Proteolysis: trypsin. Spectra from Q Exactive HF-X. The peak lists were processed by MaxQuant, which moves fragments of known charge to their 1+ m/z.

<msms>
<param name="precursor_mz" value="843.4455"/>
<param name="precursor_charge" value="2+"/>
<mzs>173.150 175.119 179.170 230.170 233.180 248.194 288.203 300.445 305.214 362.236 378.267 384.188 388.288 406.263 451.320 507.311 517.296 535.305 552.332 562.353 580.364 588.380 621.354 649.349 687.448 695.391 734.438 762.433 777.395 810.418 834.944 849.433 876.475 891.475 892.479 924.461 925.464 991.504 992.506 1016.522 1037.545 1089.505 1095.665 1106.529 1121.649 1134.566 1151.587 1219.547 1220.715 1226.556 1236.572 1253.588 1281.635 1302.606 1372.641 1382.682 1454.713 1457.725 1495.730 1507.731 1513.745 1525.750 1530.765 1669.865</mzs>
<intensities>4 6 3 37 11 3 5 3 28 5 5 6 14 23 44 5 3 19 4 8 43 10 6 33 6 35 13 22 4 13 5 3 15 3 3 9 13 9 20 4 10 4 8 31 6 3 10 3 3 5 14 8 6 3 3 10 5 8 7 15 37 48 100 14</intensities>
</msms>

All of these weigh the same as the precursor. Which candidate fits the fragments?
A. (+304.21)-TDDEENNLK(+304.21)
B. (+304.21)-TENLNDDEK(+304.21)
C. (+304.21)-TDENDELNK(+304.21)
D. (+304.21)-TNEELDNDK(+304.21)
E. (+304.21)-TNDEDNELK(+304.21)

Candidate B.

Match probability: 0.99
Marked peaks: y1 451.320; y2 580.364; y3 695.391; b3 649.349; b7 1106.529; intact tag 305.214; b1 406.263; b4 762.433; b2 535.305; b5 876.475; y4 810.418; a4 734.438; y7 1151.587; y6 1037.545; y5 924.461; b6 991.504; y2-H2O 562.353; a3 621.354; a2 507.311; a1 378.267; b7-NH3 1089.505; b2-H2O 517.296; y7-NH3 1134.566